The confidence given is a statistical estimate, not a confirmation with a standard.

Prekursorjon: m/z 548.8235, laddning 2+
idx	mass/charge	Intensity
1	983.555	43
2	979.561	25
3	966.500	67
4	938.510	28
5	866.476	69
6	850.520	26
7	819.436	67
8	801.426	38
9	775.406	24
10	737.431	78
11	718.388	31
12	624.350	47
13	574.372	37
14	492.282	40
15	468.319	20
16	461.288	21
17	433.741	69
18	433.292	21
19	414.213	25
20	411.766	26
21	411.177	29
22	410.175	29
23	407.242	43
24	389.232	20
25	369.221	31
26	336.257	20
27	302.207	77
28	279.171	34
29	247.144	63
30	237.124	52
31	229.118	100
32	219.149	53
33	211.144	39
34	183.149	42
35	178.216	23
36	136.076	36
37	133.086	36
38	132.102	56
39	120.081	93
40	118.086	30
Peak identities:
  118.086 y(1)
  136.076 immonium Y
  183.149 a(2)
  211.144 b(2)
  229.118 y(2)-H2O
  369.221 b(6)++
  414.213 int LHY
  461.288 int PLLH
  492.282 y(8)++
  574.372 b(5)
  624.350 int PLLHY
  737.431 b(6)
  850.520 b(7)
  979.561 b(8)
  983.555 y(8)
Interpretation: LPLLHYLEV
Certainty: confident
Could also be: n/a
Calculated monoisotopic mass: 1095.6328 Da | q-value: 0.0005 | Source protein: Leucine-rich repeat-containing protein 47 (LRRC47, Q8N1G4) | Location: 49-57 | Organism: Homo sapiens | Measured neutral mass: 1095.632 Da | Residues whose order the peaks leave open: L3-H5

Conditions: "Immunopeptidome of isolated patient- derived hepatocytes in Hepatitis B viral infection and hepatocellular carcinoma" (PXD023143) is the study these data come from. The sample analysed here came from Homo sapiens. Conditions of this sample: extract: HLA-I bound peptides (immunoprecipitation). Protease treatment was omitted before the peptides were measured. Spectra from Orbitrap Fusion Lumos, fragmentation method HCD.